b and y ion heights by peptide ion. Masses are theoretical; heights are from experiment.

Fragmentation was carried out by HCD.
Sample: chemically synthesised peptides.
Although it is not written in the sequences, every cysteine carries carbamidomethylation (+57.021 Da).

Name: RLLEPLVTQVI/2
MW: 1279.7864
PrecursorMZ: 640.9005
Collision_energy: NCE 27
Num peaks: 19
132.102 7 y1
231.170 26 y2
305.190 5 b5++
359.229 4 y3
361.732 10 b6++
383.277 3 b3
411.266 44 b7++
460.277 6 y4
461.790 36 b8++
512.319 27 b4
525.819 13 b9++
575.353 25 b10++
609.372 5 b5
722.456 62 b6
769.482 4 y7
821.524 100 b7
922.572 23 b8
1050.631 87 b9
1149.699 9 b10

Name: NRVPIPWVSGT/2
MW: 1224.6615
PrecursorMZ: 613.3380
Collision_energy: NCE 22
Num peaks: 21
120.066 2 y1
177.087 4 y2
264.119 12 y3
271.151 2 b2
339.208 4 b6++
363.187 9 y4
370.220 11 b3
432.248 12 b7++
481.782 39 b8++
525.298 21 b9++
549.267 2 y5
553.809 6 b10++
580.357 100 b5
646.320 70 y6
677.409 2 b6
856.456 7 y8
863.489 28 b7
955.525 2 y9
962.557 46 b8
1049.589 7 b9
1106.611 1 b10

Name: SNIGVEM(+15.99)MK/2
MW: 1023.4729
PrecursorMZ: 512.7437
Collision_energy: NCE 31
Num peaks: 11
147.113 3 y1
202.082 100 b2
278.153 5 y2
315.166 5 b3
372.188 3 b4
412.206 4 y7++
425.189 9 y3
554.231 22 y4
653.300 17 y5
710.321 82 y6
823.405 21 y7

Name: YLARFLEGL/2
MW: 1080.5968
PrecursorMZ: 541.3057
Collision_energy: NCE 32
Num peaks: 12
132.102 26 y1
189.123 33 y2
277.155 10 b2
318.166 2 y3
504.293 9 b4
651.361 10 b5
734.420 9 y6
764.445 23 b6
805.457 100 y7
893.488 52 b7
918.541 28 y8
950.509 26 b8

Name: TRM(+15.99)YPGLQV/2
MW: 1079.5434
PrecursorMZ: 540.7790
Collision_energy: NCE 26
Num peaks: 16
118.086 5 y1
246.145 25 y2
258.156 2 b2
333.157 3 b5++
359.229 2 y3
361.668 12 b6++
405.191 3 b3
418.210 50 b7++
482.239 53 b8++
513.303 18 y5
568.255 40 b4
665.308 2 b5
676.366 1 y6
722.329 53 b6
835.413 100 b7
963.472 19 b8

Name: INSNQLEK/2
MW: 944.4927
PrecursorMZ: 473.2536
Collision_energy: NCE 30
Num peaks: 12
147.113 16 y1
228.134 25 b2
276.155 14 y2
315.166 3 b3
389.239 14 y3
416.712 2 y7++
429.209 1 b4
517.298 8 y4
557.268 7 b5
631.341 14 y5
718.373 95 y6
832.416 100 y7

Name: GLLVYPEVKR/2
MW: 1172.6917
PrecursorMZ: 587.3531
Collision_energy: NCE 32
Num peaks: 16
171.113 19 b2
175.119 10 y1
284.197 75 b3
303.214 2 y2
314.692 16 y5++
383.265 15 b4
396.224 21 y6++
402.282 5 y3
445.758 6 y7++
502.300 12 y8++
531.325 3 y4
546.329 2 b5
628.378 100 y5
791.441 94 y6
890.509 45 y7
1003.594 12 y8

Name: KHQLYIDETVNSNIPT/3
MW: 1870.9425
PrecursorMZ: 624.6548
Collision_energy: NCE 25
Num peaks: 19
120.066 2 y1
217.118 100 y2
266.161 1 b2
330.202 1 y3
449.743 1 b7++
507.304 2 b4
514.264 1 b8++
564.788 4 b9++
614.322 3 b10++
670.367 2 b5
671.344 7 b11++
714.859 7 b12++
771.881 28 b13++
783.451 3 b6
828.423 35 b14++
898.478 2 b7
1027.521 1 b8
1128.568 2 b9
1227.637 3 b10

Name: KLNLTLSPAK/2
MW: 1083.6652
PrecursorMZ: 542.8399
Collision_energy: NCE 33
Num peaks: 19
147.113 40 y1
218.150 13 y2
242.186 15 b2
315.203 80 y3
356.229 7 b3
385.742 3 b7++
402.235 35 y4
434.269 1 b8++
469.313 7 b4
515.319 15 y5
570.361 5 b5
616.366 43 y6
683.445 9 b6
729.451 27 y7
770.477 28 b7
843.493 100 y8
867.530 1 b8
938.567 23 b9
956.578 63 y9